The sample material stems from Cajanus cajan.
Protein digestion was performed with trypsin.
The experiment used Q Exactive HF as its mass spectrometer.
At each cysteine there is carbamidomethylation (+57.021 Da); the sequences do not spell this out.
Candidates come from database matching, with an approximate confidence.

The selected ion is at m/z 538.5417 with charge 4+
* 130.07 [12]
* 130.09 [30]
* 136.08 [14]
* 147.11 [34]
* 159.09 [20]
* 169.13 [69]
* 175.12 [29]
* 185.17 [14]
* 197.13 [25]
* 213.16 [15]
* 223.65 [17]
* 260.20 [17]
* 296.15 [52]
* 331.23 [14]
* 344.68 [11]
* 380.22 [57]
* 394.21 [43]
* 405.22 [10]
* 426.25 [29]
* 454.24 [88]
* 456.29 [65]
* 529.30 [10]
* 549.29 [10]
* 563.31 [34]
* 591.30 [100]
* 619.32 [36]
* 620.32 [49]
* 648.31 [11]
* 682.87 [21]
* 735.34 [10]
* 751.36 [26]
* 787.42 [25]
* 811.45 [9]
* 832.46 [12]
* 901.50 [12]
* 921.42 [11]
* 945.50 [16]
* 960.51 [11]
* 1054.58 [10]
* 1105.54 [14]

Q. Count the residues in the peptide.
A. It contains 19 residues.

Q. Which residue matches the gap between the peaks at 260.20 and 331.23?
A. With a residue mass of 71.04, alanine (A) matches the gap of 71.03.

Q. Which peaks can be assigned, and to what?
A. 147.11 = y1, 260.20 = y2, 331.23 = y3, 832.46 = y7, 960.51 = y8, 549.29 = y9^2, 682.87 = y12^2, 454.24 = b4, 591.30 = b5, 296.15 = b5^2, 344.68 = b6^2, 787.42 = b7, 394.21 = b7^2, 1054.58 = b10, 130.09 = y1-17, 426.25 = a4, 563.31 = a5, 169.13 = int(PV-28), 197.13 = int(PV), 405.22 = int(PVAH), 648.31 = int(PVAHQD), 159.09 = imm. W

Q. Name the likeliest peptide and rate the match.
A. {"RAPEHPVPVAHQDSWLALK": 0.99}

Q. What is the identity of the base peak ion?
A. Ion: b5. m/z: 591.30. Corresponds to the first 5 residues (RAPEH), charge 1+.